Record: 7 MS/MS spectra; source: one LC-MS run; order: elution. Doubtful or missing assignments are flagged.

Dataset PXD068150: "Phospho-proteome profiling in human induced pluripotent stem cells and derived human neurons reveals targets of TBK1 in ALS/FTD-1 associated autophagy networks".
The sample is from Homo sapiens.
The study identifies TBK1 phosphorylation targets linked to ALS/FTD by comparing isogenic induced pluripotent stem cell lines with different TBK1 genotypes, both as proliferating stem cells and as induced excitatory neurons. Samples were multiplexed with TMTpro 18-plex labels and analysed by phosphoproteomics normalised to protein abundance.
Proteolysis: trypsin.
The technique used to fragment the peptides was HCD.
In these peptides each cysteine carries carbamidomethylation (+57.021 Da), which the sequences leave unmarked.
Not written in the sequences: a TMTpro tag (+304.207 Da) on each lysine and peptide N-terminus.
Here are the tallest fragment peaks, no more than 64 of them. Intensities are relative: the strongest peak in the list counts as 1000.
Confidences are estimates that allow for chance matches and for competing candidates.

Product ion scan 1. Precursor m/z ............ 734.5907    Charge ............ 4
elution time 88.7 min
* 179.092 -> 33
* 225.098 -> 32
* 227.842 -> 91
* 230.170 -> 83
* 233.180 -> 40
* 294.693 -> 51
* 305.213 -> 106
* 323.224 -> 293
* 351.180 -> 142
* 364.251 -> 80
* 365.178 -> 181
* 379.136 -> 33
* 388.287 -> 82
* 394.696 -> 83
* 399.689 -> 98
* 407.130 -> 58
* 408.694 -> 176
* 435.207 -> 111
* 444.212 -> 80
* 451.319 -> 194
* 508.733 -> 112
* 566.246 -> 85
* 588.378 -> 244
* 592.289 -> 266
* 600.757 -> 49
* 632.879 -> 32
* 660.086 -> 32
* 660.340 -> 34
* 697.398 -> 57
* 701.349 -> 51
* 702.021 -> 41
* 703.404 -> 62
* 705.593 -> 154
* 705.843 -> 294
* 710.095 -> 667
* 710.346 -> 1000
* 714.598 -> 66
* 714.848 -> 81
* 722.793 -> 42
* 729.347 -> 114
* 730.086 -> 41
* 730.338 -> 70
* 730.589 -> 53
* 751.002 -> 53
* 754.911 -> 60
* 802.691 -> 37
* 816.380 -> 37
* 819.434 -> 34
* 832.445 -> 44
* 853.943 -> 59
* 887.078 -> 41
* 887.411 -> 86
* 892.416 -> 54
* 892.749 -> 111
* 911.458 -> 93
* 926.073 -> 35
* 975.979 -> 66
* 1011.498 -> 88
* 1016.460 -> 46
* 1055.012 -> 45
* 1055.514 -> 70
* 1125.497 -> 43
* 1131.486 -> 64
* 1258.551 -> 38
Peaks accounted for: 592.289 (y5), 729.347 (y6 +H), 365.178 (y6^2), 816.380 (y7 +S), 408.694 (y7^2), 399.689 (y7-H2O^2), 730.086 (precursor-NH3^4), 305.213 (intact tag), 730.338 (precursor-NH3^4 M+1), 730.589 (precursor-NH3^4 M+2)
Assignment: M[+15.9949]EGLPYPTMSETMAVCSHLGSCR via the M+1 peak [20%]; MEGLPYPTMSETM[+15.9949]AVCSHLGSCR via the M+1 peak [15%]; MEGLPYPTM[+15.9949]SETMAVCSHLGSCR via the M+1 peak [5%]
Measured neutral mass: 2934.334 Da (M+1 peak)

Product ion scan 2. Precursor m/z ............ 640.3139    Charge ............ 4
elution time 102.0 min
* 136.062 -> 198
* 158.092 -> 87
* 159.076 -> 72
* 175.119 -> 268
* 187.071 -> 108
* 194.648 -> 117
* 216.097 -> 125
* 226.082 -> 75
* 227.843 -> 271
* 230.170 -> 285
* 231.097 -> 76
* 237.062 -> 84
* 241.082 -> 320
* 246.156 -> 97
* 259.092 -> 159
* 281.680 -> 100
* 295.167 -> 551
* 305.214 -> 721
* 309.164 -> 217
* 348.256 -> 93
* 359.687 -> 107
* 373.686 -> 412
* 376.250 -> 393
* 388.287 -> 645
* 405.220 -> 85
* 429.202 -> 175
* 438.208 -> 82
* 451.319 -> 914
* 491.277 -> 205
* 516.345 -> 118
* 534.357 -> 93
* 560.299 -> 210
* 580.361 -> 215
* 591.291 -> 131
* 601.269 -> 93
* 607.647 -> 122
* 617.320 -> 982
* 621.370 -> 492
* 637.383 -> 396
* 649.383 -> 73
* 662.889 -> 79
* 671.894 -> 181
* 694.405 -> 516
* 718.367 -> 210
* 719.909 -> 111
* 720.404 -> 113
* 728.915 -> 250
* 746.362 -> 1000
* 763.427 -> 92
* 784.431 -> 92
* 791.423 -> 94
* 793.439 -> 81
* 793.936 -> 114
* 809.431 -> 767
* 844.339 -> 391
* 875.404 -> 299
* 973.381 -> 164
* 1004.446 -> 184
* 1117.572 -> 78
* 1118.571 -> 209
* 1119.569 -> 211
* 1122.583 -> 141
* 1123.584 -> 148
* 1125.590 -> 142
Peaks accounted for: 451.319 (y1 +K), 580.361 (y2 +E), 637.383 (y3 +G), 694.405 (y4 +G), 809.431 (y5 +N[+0.9840]), 405.220 (y5^2), 621.370 (y6^2 +K), 671.894 (y7^2 +T), 728.915 (y8^2 +N), 793.439 (y9^2 +E), 376.250 (b1 +A), 491.277 (b2 +D), 844.339 (b5 +S[+79.9663]GE), 973.381 (b6 +E), 875.404 (b10^2), 281.680 (y2-H2O^2), 791.423 (y5-H2O), 662.889 (y7-H2O^2), 719.909 (y8-H2O^2), 720.404 (y8-NH3^2), 784.431 (y9-H2O^2), 560.299 (b3-H3PO4), 617.320 (b4-H3PO4), 746.362 (b5-H3PO4), 1004.446 (b7-H3PO4), 348.256 (a1), 159.076 (internal GE-CO), 187.071 (internal GE), 216.097 (internal NT), 231.097 (internal EE-CO), 241.082 (internal EE-H2O), 259.092 (internal EE), 516.345 (internal TK-H2O), 534.357 (internal TK), 649.383 (internal TKN[+0.9840]), 763.427 (internal NTKN[+0.9840]), 305.214 (intact tag), 793.936 (y9^2 M+1)
Assignment: ADS[+79.9663]GEEENTKN[+0.9840]GGEK [90%]
PTMs: phosphorylation on S3 and deamidation on N11; Protein's organism: Homo sapiens; Measured neutral mass: 2557.226 Da

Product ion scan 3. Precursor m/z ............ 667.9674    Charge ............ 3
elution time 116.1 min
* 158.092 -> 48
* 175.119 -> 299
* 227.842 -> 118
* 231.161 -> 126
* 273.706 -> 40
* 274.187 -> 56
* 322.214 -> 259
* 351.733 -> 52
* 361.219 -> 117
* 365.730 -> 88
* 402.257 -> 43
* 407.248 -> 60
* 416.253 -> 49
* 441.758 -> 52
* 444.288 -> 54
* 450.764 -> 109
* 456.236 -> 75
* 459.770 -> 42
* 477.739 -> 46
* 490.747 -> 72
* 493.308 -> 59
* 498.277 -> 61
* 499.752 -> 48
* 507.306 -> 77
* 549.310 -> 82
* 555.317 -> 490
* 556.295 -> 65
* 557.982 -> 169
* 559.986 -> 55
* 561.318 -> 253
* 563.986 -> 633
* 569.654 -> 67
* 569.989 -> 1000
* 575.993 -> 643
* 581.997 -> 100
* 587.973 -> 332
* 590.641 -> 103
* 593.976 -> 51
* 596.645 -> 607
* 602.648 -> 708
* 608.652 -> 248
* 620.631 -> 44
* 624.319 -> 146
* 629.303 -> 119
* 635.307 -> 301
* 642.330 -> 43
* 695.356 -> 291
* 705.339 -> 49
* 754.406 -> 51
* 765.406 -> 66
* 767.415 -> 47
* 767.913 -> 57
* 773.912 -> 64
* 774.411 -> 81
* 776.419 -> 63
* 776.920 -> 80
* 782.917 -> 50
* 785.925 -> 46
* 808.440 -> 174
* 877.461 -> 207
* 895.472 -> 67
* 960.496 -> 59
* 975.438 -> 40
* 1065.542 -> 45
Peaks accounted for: 175.119 (y1 +R), 274.187 (y2 +V), 361.219 (y3 +S), 498.277 (y4 +H), 231.161 (b1^2 +R), 158.092 (y1-NH3), 624.319 (y6-H3PO4), 695.356 (y7-H3PO4), 808.440 (y8-H3PO4), 895.472 (y9-H3PO4), 975.438 (y9-H2O), 322.214 (b3-H3PO4^2), 365.730 (b4-H3PO4^2), 456.236 (b5-H3PO4^2), 499.752 (b6-H3PO4^2), 556.295 (b7-H3PO4^2), 635.307 (precursor-H3PO4^3)
Assignment: RLS[+79.9663]ST[+79.9663]SLAS[+79.9663]GHSVR [50%]; RLS[+79.9663]STS[+79.9663]LAS[+79.9663]GHSVR [35%]; RLS[+79.9663]S[+79.9663]TSLAS[+79.9663]GHSVR [10%]
Protein's organism: Homo sapiens; Measured neutral mass: 2000.880 Da

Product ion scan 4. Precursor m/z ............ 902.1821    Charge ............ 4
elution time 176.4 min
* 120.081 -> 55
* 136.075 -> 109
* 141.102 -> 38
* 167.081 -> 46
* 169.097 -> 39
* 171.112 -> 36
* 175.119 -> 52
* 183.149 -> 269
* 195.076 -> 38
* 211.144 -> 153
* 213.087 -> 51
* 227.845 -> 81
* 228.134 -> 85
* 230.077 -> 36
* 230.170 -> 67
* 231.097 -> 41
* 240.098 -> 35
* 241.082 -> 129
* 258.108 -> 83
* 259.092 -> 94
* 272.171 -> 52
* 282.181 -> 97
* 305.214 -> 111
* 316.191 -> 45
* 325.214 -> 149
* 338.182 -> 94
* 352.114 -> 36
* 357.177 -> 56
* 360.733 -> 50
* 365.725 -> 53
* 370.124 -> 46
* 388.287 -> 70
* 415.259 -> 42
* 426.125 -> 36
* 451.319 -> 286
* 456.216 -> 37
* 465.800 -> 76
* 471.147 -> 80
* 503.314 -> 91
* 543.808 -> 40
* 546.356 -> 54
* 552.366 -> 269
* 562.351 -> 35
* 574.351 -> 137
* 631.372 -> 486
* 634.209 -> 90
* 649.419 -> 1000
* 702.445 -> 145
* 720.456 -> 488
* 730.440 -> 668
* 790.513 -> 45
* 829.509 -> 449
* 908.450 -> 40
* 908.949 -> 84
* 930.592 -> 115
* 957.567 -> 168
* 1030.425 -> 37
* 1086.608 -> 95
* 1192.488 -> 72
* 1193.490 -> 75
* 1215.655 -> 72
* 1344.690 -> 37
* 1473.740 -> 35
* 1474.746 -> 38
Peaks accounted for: 451.319 (y1 +K), 552.366 (y2 +T), 649.419 (y3 +P), 325.214 (y3^2), 720.456 (y4 +A), 360.733 (y4^2), 930.592 (y6 +PI), 465.800 (y6^2), 503.314 (b2 +PT), 574.351 (b3 +A), 631.372 (b4 +G), 730.440 (b5 +V), 829.509 (b6 +V), 957.567 (b7 +Q), 1086.608 (b8 +E), 1215.655 (b9 +E), 1344.690 (b10 +E), 1473.740 (b11 +E), 702.445 (y4-H2O), 546.356 (a3), 141.102 (internal AP-CO), 169.097 (internal AP), 183.149 (internal PI-CO), 211.144 (internal PI), 228.134 (internal VQ), 230.077 (internal DN), 231.097 (internal EE-CO), 240.098 (internal QE-H2O), 241.082 (internal EE-H2O), 258.108 (internal QE), 259.092 (internal EE), 282.181 (internal PIA), 357.177 (internal VQE), 136.075 (imm. Y), 305.214 (intact tag), 1474.746 (b11 M+1)
Assignment: PTAGVVQEEEEDNLEYDS[+79.9663]DGNPIAPTK [80%]; PTAGVVQEEEEDNLEY[+79.9663]DSDGNPIAPTK [20%]
Protein's organism: Homo sapiens; Measured neutral mass: 3604.699 Da

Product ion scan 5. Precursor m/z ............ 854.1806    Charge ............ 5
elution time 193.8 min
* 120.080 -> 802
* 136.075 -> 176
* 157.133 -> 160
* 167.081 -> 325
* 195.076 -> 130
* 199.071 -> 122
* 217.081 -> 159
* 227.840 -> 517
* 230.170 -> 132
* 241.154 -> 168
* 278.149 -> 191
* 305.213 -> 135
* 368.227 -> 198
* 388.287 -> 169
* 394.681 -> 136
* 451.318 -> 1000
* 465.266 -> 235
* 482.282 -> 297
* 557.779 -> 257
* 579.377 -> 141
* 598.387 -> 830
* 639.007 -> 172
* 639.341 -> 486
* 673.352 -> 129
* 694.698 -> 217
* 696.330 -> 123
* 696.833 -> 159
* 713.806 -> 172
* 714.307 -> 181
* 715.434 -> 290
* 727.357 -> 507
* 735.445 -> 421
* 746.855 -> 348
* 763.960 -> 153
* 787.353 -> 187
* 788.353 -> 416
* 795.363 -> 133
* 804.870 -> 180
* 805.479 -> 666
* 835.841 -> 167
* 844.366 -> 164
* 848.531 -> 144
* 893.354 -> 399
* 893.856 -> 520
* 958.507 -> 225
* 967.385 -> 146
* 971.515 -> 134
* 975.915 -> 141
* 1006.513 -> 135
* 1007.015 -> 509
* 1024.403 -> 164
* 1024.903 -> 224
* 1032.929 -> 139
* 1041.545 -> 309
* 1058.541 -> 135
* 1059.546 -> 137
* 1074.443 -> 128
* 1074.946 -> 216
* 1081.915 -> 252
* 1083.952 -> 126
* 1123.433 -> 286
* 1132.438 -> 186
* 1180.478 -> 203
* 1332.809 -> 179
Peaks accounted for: 451.318 (y1 +K), 598.387 (y2 +F), 735.445 (y3 +H), 368.227 (y3^2), 848.531 (y4 +L), 482.282 (y5^2 +D), 120.080 (imm. F), 136.075 (imm. Y), 305.213 (intact tag)
Assignment: S[+79.9663]PQPPAEEDEDDFDDTLVAIDTY[+79.9663]NCDLHFK via the M+2 peak [40%]; S[+79.9663]PQPPAEEDEDDFDDT[+79.9663]LVAIDTYNCDLHFK via the M+2 peak [5%]
Measured neutral mass: 4265.867 Da (M+2 peak)

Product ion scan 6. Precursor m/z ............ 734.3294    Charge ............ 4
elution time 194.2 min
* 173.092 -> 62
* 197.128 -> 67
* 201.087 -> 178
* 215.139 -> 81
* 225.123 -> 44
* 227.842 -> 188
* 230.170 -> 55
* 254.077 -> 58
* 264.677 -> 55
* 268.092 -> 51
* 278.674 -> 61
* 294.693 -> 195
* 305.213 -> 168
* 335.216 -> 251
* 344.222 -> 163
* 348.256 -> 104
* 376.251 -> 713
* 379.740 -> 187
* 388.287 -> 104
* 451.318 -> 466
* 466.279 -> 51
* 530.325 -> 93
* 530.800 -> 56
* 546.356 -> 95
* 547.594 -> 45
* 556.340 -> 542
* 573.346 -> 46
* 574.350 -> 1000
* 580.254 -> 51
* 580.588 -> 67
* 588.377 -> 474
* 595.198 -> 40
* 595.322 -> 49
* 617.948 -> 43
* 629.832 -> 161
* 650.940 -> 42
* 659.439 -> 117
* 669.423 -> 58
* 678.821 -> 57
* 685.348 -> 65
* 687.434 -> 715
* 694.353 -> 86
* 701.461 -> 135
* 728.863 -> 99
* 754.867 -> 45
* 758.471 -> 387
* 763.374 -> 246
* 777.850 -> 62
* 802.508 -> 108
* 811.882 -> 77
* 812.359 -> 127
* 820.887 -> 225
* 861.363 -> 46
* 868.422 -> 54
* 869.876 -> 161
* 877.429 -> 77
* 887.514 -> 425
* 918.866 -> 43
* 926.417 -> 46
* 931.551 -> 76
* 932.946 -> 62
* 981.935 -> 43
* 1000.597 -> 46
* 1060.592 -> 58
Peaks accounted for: 451.318 (y1 +K), 588.377 (y2 +H), 294.693 (y2^2), 701.461 (y3 +L), 802.508 (y4 +T), 931.551 (y5 +E), 466.279 (y5^2), 1060.592 (y6 +E), 530.800 (y6^2), 595.322 (y7^2 +E), 678.821 (y8^2 +S[+79.9663]), 376.251 (b1 +A), 574.350 (b3 +PT), 687.434 (b4 +L), 758.471 (b5 +A), 887.514 (b6 +E), 1000.597 (b7 +L), 629.832 (y8-H3PO4^2), 694.353 (y9-H3PO4^2), 777.850 (y10-H3PO4^2), 918.866 (y12-H3PO4^2), 556.340 (b3-H2O), 669.423 (b4-H2O), 348.256 (a1), 546.356 (a3), 659.439 (a4), 173.092 (internal AE-CO), 197.128 (internal TL-H2O), 201.087 (internal AE), 215.139 (internal TL), 305.213 (intact tag)
Assignment: APTLAELDS[+79.9663]S[+79.9663]ES[+79.9663]EEETLHK [98%]
PTMs: phosphorylation on S9, phosphorylation on S10 and phosphorylation on S12; Protein's organism: Homo sapiens; Measured neutral mass: 2933.288 Da

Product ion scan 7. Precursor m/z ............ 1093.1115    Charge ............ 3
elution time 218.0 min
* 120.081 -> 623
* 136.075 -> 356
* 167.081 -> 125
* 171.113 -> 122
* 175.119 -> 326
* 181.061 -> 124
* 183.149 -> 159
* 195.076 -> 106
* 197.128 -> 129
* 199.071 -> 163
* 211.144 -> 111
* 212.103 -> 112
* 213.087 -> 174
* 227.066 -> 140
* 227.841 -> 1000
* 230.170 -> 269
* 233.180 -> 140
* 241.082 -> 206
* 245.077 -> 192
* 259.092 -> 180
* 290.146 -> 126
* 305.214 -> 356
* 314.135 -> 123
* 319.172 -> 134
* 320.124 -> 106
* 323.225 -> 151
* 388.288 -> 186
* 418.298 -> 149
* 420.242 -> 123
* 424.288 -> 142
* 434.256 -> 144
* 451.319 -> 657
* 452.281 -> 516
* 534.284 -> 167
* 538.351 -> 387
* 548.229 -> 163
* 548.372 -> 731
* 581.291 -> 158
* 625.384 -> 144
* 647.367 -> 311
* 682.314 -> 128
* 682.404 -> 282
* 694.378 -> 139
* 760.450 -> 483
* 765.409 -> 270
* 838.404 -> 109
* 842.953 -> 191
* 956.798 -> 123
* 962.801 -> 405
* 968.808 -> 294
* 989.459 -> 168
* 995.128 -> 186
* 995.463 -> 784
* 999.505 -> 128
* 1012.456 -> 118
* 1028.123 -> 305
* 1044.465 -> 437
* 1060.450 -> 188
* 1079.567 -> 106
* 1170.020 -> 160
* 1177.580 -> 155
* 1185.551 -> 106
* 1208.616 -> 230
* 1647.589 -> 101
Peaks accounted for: 175.119 (y1 +R), 290.146 (y2 +D), 548.229 (y4 +EE), 420.242 (b1 +D), 534.284 (b2 +N), 647.367 (b3 +L), 760.450 (b4 +L), 1079.567 (b7 +FGD), 1208.616 (b8 +E), 1060.450 (precursor-H3PO4^3), 120.081 (imm. F), 305.214 (intact tag)
Assignment: DNLLFGDEIIT[+79.9663]N[+0.9840]GFHS[+79.9663]CESDEEDR [55%]; DNLLFGDEIITNGFHS[+79.9663]CES[+79.9663]DEEDR via the M+1 peak [20%]
Measured neutral mass: 3276.313 Da